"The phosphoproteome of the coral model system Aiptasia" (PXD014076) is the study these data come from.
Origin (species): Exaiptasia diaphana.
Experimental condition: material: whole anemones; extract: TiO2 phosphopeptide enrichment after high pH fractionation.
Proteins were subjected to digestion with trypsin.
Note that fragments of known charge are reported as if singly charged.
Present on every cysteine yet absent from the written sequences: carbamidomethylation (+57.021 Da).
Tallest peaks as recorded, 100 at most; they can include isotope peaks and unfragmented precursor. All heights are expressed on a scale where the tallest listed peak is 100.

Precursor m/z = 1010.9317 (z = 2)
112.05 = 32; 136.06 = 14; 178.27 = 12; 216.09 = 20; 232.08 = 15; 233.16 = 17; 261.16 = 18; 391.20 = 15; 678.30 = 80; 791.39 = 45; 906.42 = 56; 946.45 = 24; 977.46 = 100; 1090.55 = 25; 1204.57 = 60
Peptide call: LFES(+79.97)MENLADIGTESER (0.99)
Calculated mass: 2019.8497 Da; Matched intensity: 83%; Backbone bonds with an ion: 8 of 16; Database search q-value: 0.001; Protein: Kinesin motor domain-containing protein (A0A913YKP4)
Assigned peaks:
y9: 977.46
y6: 678.30
y11: 1204.57
y8: 906.42
y7: 791.39
y10: 1090.55
b8-H3PO4: 946.45
b2: 261.16
a2: 233.16
y3: 391.20